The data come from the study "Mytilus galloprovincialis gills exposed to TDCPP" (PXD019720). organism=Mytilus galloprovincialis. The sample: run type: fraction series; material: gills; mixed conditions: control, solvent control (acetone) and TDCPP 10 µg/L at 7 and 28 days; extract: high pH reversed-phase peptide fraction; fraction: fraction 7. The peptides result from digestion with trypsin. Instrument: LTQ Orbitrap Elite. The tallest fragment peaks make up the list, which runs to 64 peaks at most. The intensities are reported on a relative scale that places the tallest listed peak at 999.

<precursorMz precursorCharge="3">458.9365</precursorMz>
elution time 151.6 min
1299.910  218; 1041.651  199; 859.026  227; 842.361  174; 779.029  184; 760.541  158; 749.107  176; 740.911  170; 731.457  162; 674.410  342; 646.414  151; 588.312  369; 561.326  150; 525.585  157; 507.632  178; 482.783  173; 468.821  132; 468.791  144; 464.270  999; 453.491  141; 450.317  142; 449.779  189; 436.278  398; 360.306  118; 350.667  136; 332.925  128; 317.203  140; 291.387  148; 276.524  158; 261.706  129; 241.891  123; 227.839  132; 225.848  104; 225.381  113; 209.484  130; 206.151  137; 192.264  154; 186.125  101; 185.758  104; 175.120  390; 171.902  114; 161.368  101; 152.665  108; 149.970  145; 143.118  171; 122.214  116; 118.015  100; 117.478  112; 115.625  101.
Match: (+229.16)-SFPLLEAVNR (secure, 99%)
Modified residues: a TMT 6/10/11-plex tag on the N-terminus | Formula: C60[13C]4H104N15[15N]O17 | Calculated mass: 1373.7870 Da | Explained intensity: 33% | Bonds covered: 6 of 9 | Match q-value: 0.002
Fragment ions: y(1) +R = 175.120 | y(5) = 588.312 | b(1) +(+229.16)-S = 317.203 | b(2) +F = 464.270 | b(3) +P = 561.326 | b(4) +L = 674.410 | a(2) = 436.278 | a(4) = 646.414